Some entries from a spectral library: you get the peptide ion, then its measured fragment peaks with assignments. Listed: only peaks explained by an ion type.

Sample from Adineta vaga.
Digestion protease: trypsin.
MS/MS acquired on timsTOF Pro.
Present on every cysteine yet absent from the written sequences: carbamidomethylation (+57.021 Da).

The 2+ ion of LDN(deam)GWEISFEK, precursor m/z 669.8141
229.118	8	b2+
276.158	9	y2+
344.149	6	b3+
359.138	13	N(deam)GW internal
423.225	27	y3+
488.178	17	N(deam)GWE internal
492.250	6	y4-H2O+
510.258	74	y4+
555.762	9	y9++
559.255	17	a5+
587.245	10	b5+
613.274	13	y10++
623.342	57	y5+
660.810	6	precursor-H2O++
661.314	7	precursor-NH3++
688.297	12	a6+
716.280	8	b6+
734.376	21	y6-H2O+
752.382	100	y6+
829.371	8	b7+
938.463	41	y7+
995.480	35	y8+
1110.513	91	y9+
1207.531	11	y10-H2O+
1225.542	64	y10+
Confidence in the match: 99%

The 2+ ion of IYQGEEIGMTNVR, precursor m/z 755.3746
249.159	8	a2+
315.130	10	QGE internal
405.215	10	b3+
444.173	6	QGEE internal
462.231	6	b4+
478.194	6	YQGE internal
489.273	14	y4+
591.275	6	b5+
608.296	14	y11-H2O++
608.797	14	y11-H2O++ isotope
617.302	18	y11++
620.319	8	y5+
677.340	100	y6+
698.832	9	y12++
720.316	18	b6+
790.427	37	y7+
919.467	29	y8+
1048.513	11	y9+
1049.517	13	y9+ isotope
1105.529	50	y10+
1216.566	9	y11-NH3+
1233.595	15	y11+
Confidence in the match: 99%

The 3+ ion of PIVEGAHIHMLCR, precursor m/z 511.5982
318.125	5	y2-NH3+
335.149	7	y2+
358.667	5	y5++
395.169	13	EGAH internal
448.236	12	y3+
483.744	12	y7++
519.263	5	y8++
547.772	32	y9++
567.308	5	b6+
579.275	48	y4+
603.286	16	y10-H2O++
603.780	9	y10-NH3++
612.294	31	y10++
653.314	5	y11-NH3++
661.826	76	y11++
676.376	6	a7+
699.315	8	y5-NH3+
704.376	10	b7+
716.331	100	y5+
718.368	28	y12++
829.418	46	y6+
966.475	18	y7+
1094.529	5	y9+
1223.589	5	y10+
Confidence in the match: 99%